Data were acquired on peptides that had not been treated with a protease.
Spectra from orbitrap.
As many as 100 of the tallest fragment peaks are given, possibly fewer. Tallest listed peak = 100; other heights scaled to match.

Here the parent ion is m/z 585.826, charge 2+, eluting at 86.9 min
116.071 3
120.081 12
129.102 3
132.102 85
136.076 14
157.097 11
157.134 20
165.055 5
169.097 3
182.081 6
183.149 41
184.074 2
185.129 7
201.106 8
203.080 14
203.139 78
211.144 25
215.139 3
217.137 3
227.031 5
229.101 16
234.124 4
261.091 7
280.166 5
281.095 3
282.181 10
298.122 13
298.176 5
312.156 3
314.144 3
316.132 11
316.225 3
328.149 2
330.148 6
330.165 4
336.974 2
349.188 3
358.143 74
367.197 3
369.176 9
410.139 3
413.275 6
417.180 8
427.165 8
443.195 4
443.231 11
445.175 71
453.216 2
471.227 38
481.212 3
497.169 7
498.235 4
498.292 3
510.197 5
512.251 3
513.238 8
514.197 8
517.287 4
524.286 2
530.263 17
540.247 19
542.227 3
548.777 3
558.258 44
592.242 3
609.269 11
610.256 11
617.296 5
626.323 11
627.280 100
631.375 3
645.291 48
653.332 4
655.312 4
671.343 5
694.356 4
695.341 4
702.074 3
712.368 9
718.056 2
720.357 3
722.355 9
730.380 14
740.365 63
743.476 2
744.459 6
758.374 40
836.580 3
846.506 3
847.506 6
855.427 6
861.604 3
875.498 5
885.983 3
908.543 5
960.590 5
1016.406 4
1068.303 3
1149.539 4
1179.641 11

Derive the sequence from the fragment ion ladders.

The neutral mass of the precursor (m/z 585.826, 2+) is 1169.637 Da.

Start at 19.018 (water plus a proton) and follow the y series from the C-terminus:
y1 132.102: +113.084 = L/I
y2 203.139: +71.037 = A
y3 316.225: +113.086 = L/I
y4 413.275: +97.050 = P
Step from the final y ion to the whole peptide (MH+): 757.37 = a stretch of undetermined residues

In the b series, reading runs from the N-terminus and begins at a proton (1.007):
b? 316.132: +315.125 = perhaps E + W (order unknown)
b? 445.175: +129.043 = E
b? 558.258: +113.083 = L/I
b? 645.291: +87.033 = S
b? 758.374: +113.083 = L/I
b? 855.427: +97.053 = P
Last b ion to whole peptide (MH+, less water): 297.21 = a stretch of undetermined residues

Result: (315.125 Da)ELSLPLAL, incomplete where a mass is shown. L stands for leucine or isoleucine, which have the same mass.

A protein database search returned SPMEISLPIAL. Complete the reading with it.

- SPM: calculated 315.125, observed 315.125
The whole peptide comes to 1169.637 Da, against 1169.637 measured.

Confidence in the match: 0.99
Ions assigned:
y1	132.102
y2	203.139
y3	316.225
y4	413.275
b3	316.132
b4	445.175
b5	558.258
b6	645.291
b7	758.374
b8	855.427
y2-H2O	185.129
b3-H2O	298.122
b4-H2O	427.165
b5-H2O	540.247
b6-H2O	627.280
b7-H2O	740.365
a2	157.097
a4	417.180
a5	530.263
a6	617.296
a7	730.380
LP-CO internal	183.149
PM-CO internal	201.106
LP internal	211.144
PM internal	229.101
ME internal	261.091
SLP-H2O internal	280.166
PIA internal	282.181
SLP internal	298.176
EIS-H2O internal	312.156
EIS internal	330.165
PME internal	358.143
PMEI internal	471.227
PMEISL internal	671.343